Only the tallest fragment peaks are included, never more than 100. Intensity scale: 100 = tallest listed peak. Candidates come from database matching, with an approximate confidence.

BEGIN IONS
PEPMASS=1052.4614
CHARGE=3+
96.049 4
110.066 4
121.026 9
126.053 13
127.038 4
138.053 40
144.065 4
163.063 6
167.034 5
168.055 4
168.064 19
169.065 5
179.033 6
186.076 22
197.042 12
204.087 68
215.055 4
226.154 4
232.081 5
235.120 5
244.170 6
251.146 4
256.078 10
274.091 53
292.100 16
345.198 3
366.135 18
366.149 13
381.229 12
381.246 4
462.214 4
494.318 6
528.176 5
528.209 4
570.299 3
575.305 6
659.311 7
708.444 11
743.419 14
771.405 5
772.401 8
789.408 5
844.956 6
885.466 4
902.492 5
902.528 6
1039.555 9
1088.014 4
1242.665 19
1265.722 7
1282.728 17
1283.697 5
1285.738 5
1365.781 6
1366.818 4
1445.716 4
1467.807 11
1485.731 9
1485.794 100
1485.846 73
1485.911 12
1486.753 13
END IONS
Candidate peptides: {"AEFN[+1872.6505]ITLIHPK": "probable"}
Monoisotopic mass: 3154.3586 Da
Error: +1.2 ppm
Explained intensity: 58%
Bonds covered: 4 of 10
From protein: Aminopeptidase N (ANPEP, P15144)
Protein positions: 231-241
Protein's organism: Homo sapiens
Neutral mass: 3154.362 Da
Order taken from the database: A1-I5, T6-L7, P10-K11
Peak annotations:
244.170,y_2
381.229,y_3
494.318,y_4
708.444,y_6
789.408,b_7
902.492,b_8
1039.555,b_9
226.154,y_2-H2O
659.311,b_6-NH3
771.405,b_7-H2O
772.401,b_7-NH3
885.466,b_8-NH3
138.053,HexNAc fragment oxonium
144.065,HexNAc fragment oxonium
168.064,HexNAc-2H2O oxonium
186.076,HexNAc-H2O oxonium
204.087,HexNAc oxonium
274.091,NeuAc-H2O oxonium
292.100,NeuAc oxonium
366.135,HexHexNAc oxonium
844.956,Y2++
1088.014,Y5++
1282.728,Y0
1485.794,Y1
235.120,internal-HP

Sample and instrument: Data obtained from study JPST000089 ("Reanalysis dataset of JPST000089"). Taxonomy: Homo sapiens. The sample: strain: TIG-120; material: dermal fibroblast cells. Enzyme used for proteolysis: trypsin. Source instrument: TripleTOF 5600.